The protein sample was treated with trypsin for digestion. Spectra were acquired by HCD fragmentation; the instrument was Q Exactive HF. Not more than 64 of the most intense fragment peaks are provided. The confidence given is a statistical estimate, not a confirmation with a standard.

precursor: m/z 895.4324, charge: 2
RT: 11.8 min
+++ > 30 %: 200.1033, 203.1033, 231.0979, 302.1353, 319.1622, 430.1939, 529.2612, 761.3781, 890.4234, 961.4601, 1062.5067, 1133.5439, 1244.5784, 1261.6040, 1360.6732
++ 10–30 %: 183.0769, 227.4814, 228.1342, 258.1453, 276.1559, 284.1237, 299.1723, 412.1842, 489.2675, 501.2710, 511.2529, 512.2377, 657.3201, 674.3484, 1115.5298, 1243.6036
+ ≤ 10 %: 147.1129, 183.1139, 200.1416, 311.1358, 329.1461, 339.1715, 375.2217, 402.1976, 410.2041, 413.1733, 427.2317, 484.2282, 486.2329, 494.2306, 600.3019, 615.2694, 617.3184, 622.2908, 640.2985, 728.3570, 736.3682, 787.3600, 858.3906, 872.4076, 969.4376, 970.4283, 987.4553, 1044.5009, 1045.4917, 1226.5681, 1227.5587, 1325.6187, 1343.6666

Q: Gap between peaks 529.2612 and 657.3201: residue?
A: A difference of 128.0589 is observed; it matches glutamine (Q), residue mass 128.0586.

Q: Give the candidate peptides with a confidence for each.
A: TEAQVQATAESGQNVEK, almost certain

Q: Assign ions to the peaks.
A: y1 147.1129 | internal AQ 200.1033 | internal QV-CO 200.1416 | a2 203.1033 | internal QV 228.1342 | b2 231.0979 | y2-H2O 258.1453 | y2 276.1559 | b3-H2O 284.1237 | internal AQV 299.1723 | b3 302.1353 | internal EAQ-H2O 311.1358 | internal EAQ 329.1461 | y3 375.2217 | a4 402.1976 | b4-H2O 412.1842 | internal AQVQ 427.2317 | b4 430.1939 | y4 489.2675 | a5 501.2710 | b5-H2O 511.2529 | b5-NH3 512.2377 | b5 529.2612 | y5-NH3 600.3019 | b6-NH3 640.2985 | b6 657.3201 | y6 674.3484 | b7 728.3570 | y7 761.3781 | y8-H2O 872.4076 | y8 890.4234 | y9 961.4601 | y10-H2O 1044.5009 | y10 1062.5067 | y11-H2O 1115.5298 | y11 1133.5439 | y12-H2O 1243.6036 | y12-NH3 1244.5784 | y12 1261.6040 | y13 1360.6732